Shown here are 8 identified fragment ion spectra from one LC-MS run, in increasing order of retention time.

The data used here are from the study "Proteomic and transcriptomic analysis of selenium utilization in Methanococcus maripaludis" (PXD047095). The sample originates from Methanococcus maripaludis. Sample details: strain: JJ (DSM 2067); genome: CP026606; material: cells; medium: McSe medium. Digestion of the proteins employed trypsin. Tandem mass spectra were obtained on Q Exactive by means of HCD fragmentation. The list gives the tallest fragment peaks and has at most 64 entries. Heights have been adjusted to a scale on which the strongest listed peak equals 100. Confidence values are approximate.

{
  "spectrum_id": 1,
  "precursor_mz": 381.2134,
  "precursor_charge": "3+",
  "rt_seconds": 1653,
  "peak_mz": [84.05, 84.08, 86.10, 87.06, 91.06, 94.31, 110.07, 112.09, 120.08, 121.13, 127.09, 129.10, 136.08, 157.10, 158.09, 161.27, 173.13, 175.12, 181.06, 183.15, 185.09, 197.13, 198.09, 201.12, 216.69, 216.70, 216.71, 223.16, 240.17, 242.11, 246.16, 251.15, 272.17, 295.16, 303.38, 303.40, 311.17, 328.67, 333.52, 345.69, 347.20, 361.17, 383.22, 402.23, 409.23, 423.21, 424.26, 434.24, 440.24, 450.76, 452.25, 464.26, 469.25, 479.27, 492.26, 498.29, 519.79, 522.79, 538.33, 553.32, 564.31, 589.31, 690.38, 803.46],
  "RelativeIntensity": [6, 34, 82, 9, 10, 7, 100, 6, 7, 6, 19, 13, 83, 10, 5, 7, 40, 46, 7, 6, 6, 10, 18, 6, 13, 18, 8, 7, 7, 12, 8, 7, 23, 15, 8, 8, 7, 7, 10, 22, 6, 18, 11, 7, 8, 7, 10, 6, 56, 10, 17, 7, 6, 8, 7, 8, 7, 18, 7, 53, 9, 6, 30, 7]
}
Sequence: PSGPLHIGHAR
Posterior probability: 0.99
Chemical formula: C50H80N18O13
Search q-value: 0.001
Taxon: Methanococcus maripaludis
Observed mass: 1140.618 Da
Explained peaks: Imm-L/I (86.10), Imm-H (110.07), Imm-R-NH3 (112.09), a2+ (157.10), y1-NH3+ (158.09), y1+ (175.12), b2+ (185.09), internal LH-CO (223.16), b3+ (242.11), y2+ (246.16), internal LH (251.15), b6++ (295.16), y6++ (345.69), y3+ (383.22), y7++ (402.23), y4-NH3+ (423.21), a5+ (424.26), b5-H2O+ (434.24), y4+ (440.24), y8++ (450.76), b5+ (452.25), y9++ (479.27), y10++ (522.79), y5+ (553.32), b6+ (589.31), y6+ (690.38), y7+ (803.46)

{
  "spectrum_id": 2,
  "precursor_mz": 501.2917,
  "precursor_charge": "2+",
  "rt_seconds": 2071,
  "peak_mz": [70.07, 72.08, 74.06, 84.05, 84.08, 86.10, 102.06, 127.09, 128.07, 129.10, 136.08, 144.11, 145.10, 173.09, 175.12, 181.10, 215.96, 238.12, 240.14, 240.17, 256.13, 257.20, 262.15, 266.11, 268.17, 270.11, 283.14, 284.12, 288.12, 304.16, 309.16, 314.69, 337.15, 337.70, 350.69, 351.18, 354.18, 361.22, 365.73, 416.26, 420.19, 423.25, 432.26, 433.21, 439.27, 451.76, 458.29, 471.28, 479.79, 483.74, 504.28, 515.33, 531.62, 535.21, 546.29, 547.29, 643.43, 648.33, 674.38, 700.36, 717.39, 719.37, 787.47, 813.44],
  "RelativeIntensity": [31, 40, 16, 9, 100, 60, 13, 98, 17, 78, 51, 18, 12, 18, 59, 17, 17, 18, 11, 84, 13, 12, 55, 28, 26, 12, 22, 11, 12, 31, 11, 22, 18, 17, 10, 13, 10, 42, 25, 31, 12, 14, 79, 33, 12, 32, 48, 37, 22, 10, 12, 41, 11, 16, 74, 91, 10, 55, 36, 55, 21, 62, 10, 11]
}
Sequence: VGN(+0.98)SKVALGR
Posterior probability: 0.95
Chemical formula: C42H76N14O14
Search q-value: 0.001
Observed mass: 1000.569 Da
Explained peaks: Imm-V (72.08), Imm-K-NH3 (84.08), Imm-L/I (86.10), a2+ (129.10), y1+ (175.12), y7++ (365.73), y4+ (416.26), y8++ (423.25), y9++ (451.76), y5+ (515.33), y6+ (643.43)

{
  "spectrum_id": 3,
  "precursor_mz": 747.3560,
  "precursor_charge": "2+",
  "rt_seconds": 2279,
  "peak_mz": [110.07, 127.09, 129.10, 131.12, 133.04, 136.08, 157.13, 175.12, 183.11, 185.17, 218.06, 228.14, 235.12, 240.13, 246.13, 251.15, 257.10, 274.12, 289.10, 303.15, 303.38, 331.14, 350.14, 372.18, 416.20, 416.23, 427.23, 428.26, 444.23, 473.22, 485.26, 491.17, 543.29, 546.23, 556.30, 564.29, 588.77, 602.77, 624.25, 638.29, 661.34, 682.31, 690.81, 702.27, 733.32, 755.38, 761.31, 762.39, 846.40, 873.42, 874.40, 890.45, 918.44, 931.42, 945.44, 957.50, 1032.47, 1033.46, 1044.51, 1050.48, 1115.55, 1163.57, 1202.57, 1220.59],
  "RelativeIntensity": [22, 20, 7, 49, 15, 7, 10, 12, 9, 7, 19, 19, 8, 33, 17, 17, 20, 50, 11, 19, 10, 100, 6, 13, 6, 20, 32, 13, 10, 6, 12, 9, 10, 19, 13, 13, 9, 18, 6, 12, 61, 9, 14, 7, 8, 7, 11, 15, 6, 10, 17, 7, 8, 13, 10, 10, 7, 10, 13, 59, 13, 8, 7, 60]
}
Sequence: IC(+57.02)GIC(+57.02)QTPHHLAS
Posterior probability: 0.98
Chemical formula: C62H100N20O19S2
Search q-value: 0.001
Observed mass: 1492.697 Da
Explained peaks: Imm-H (110.07), Imm-C(cam) (133.04), internal C(+57.02)G (218.06), internal PH (235.12), a2+ (246.13), internal HL (251.15), b2+ (274.12), internal C(+57.02)Q (289.10), a3+ (303.15), b3+ (331.14), internal PHH (372.18), a4+ (416.23), y4+ (427.23), b4+ (444.23), internal TPHH (473.22), internal PHHL (485.26), internal C(+57.02)GIC(+57.02) (491.17), internal PHHLA (556.30), y5+ (564.29), b10++ (602.77), y6+ (661.34), y12++ (690.81), y7+ (762.39), y8-NH3+ (873.42), y8+ (890.45), y9-H2O+ (1032.47), y9-NH3+ (1033.46), y9+ (1050.48), y10+ (1163.57), y11-H2O+ (1202.57), y11+ (1220.59)

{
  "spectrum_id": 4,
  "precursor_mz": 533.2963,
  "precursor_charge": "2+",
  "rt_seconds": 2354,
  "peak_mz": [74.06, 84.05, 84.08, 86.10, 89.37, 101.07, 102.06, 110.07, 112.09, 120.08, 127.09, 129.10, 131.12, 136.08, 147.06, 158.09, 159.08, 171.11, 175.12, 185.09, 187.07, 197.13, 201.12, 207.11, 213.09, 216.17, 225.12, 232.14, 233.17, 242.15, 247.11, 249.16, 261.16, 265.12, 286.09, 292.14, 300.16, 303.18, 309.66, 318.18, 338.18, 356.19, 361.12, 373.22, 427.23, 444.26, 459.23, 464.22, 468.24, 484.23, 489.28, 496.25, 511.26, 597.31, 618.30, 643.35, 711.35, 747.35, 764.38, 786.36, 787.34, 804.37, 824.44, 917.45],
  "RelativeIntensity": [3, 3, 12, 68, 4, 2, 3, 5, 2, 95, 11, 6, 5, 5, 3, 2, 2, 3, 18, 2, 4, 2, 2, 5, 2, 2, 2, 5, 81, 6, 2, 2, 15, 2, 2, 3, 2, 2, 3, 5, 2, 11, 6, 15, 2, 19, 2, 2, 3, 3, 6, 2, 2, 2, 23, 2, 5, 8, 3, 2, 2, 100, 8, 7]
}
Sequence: IQLNLHDGR
Posterior probability: 0.85
Chemical formula: C45H76N16O14
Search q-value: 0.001
Taxon: Methanococcus maripaludis
Observed mass: 1064.578 Da
Explained peaks: Imm-Q-NH3 (84.05), Imm-L/I (86.10), Imm-Q (101.07), Imm-H (110.07), Imm-R-NH3 (112.09), y1-NH3+ (158.09), y1+ (175.12), b2-NH3+ (225.12), y2+ (232.14), b2+ (242.15), y8-NH3++ (468.24), y4+ (484.23), y5+ (597.31), y6+ (711.35), y7+ (824.44)

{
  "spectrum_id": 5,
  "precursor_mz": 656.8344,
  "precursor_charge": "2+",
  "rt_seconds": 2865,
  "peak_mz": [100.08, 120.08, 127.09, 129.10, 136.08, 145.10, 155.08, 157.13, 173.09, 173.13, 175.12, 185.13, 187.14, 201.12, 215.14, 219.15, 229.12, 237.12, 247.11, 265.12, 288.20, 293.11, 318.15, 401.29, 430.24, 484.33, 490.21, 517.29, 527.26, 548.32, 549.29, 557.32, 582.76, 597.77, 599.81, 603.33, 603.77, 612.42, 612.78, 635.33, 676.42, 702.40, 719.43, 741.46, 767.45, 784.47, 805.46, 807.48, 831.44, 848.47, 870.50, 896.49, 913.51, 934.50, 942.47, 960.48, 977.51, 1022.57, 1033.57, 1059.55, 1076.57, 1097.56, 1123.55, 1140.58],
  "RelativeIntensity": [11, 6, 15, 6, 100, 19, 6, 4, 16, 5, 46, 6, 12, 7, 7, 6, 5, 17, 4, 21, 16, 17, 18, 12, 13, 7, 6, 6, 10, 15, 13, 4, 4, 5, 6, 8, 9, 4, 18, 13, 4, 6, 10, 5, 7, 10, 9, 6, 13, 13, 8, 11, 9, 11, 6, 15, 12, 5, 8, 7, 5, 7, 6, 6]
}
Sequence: ATYEEK(+43.01)M(+15.99)LIR
Posterior probability: 0.90
Chemical formula: C56H93N15O19S
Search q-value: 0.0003
Taxon: Methanococcus maripaludis
Observed mass: 1311.654 Da
Explained peaks: Imm-Y (136.08), a2+ (145.10), b2-H2O+ (155.08), b2+ (173.09), y1+ (175.12), internal TY-CO (237.12), internal TY-H2O (247.11), internal TY (265.12), y2+ (288.20), internal YE (293.11), b3-H2O+ (318.15), y3+ (401.29), y4-CH4SO+ (484.33), y4+ (548.32), y5-NH3+ (702.40), y5+ (719.43), y6-CH4SO+ (784.47), y6-NH3+ (831.44), y6+ (848.47), y7-CH4SO+ (913.51), y7-NH3+ (960.48), y7+ (977.51), y8-CH4SO+ (1076.57), y8-NH3+ (1123.55), y8+ (1140.58)

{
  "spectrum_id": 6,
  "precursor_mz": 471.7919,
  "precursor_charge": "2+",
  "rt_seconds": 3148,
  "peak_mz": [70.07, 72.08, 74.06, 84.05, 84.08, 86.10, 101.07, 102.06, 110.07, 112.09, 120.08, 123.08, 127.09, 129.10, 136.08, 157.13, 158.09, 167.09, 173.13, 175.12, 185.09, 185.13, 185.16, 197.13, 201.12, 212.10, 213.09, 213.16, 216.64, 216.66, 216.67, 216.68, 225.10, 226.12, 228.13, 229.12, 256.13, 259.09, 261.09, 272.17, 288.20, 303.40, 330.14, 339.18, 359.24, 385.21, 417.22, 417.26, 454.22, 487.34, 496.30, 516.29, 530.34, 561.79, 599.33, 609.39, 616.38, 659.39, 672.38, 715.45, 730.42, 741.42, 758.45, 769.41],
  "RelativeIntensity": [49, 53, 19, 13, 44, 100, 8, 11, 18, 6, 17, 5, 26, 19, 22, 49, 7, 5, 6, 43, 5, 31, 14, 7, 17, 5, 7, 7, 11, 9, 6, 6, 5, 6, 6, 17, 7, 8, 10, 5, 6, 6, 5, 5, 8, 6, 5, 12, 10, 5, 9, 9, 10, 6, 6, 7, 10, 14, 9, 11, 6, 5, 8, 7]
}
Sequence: AIVELAK(+43.01)R
Posterior probability: 0.90
Chemical formula: C41H75N13O12
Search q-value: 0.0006
Taxon: Methanococcus maripaludis
Observed mass: 941.569 Da
Explained peaks: Imm-V (72.08), Imm-E-H2O (84.05), Imm-L/I (86.10), Imm-E (102.06), Imm-R-NH3 (112.09), a2+ (157.13), y1-NH3+ (158.09), y1+ (175.12), b2+ (185.13), y3+ (417.26), y4+ (530.34), y5+ (659.39), y6+ (758.45)

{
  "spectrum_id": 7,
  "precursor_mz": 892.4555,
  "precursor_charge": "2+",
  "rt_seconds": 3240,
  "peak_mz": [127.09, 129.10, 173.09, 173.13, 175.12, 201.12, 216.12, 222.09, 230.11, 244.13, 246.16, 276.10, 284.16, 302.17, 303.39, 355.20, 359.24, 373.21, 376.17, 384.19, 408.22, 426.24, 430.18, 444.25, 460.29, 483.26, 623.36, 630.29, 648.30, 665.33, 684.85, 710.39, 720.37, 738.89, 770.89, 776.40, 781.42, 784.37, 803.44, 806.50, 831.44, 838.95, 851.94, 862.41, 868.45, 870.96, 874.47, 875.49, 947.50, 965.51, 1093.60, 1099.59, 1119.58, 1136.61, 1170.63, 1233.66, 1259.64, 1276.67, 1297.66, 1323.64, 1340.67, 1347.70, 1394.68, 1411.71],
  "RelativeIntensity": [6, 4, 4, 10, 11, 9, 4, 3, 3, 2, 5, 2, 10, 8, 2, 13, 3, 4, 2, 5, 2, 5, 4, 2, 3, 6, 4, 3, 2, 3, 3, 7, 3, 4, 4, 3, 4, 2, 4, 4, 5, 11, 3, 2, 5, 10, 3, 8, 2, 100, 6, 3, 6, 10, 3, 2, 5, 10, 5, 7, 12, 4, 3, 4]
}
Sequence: SLTAAGM(+15.99)K(+43.01)PSASYTLAR
Posterior probability: 0.90
Chemical formula: C75H126N22O26S
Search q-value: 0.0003
Taxon: Methanococcus maripaludis
Observed mass: 1782.896 Da
Explained peaks: internal TA (173.09), a2+ (173.13), y1+ (175.12), b2+ (201.12), internal TAA (244.13), y2+ (246.16), internal AGM(+15.99) (276.10), b3-H2O+ (284.16), b3+ (302.17), b4-H2O+ (355.20), y3+ (359.24), b4+ (373.21), internal GM(+15.99)K(+43.01) (376.17), b5-H2O+ (426.24), b5+ (444.25), y4+ (460.29), y9++ (483.26), y5+ (623.36), b7-H2O+ (630.29), b7+ (648.30), y6+ (710.39), y7+ (781.42), y8+ (868.45), y9-H2O+ (947.50), y9+ (965.51), y10-NH3+ (1119.58), y10+ (1136.61), y12-CH4SO+ (1276.67), y12-NH3+ (1323.64), y12+ (1340.67), y13-CH4SO+ (1347.70), y13-NH3+ (1394.68), y13+ (1411.71)

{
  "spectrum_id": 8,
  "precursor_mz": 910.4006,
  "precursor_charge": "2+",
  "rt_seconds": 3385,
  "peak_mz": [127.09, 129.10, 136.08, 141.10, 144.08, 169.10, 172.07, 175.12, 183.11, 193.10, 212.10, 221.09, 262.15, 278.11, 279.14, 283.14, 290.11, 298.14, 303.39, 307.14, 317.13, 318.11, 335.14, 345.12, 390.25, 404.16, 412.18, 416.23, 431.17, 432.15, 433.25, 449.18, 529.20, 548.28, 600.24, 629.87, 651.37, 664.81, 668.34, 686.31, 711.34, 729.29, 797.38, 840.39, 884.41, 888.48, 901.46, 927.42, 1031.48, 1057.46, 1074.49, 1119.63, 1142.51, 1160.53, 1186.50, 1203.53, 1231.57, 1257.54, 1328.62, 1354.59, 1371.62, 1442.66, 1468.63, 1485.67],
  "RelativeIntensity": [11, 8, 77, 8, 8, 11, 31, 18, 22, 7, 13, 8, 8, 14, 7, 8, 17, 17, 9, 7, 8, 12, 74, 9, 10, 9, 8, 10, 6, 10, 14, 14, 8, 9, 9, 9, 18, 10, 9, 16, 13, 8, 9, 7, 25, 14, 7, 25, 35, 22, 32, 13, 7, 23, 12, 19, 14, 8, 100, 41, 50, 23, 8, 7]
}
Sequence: NGYNPAEFSEYDK(+43.01)SR
Posterior probability: 0.90
Chemical formula: C78H110N22O29
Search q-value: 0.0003
Taxon: Methanococcus maripaludis
Observed mass: 1818.787 Da
Explained peaks: Imm-Y (136.08), internal PA-CO (141.10), a2+ (144.08), internal PA (169.10), b2+ (172.07), y1+ (175.12), internal GY-CO (193.10), internal NP (212.10), internal GY (221.09), y2+ (262.15), internal YN (278.11), internal NPA (283.14), internal PAE (298.14), a3+ (307.14), b3-H2O+ (317.13), b3-NH3+ (318.11), b3+ (335.14), internal NPAE (412.18), y3-NH3+ (416.23), b4-H2O+ (431.17), b4-NH3+ (432.15), y3+ (433.25), b4+ (449.18), b5-NH3+ (529.20), y4+ (548.28), b6-NH3+ (600.24), y11++ (686.31), y5+ (711.34), b7-NH3+ (729.29), y6+ (840.39), y7+ (927.42), y8-NH3+ (1057.46), y8+ (1074.49), y9-NH3+ (1186.50), y9+ (1203.53), y10-NH3+ (1257.54), y11-NH3+ (1354.59), y11+ (1371.62), y12-NH3+ (1468.63), y12+ (1485.67)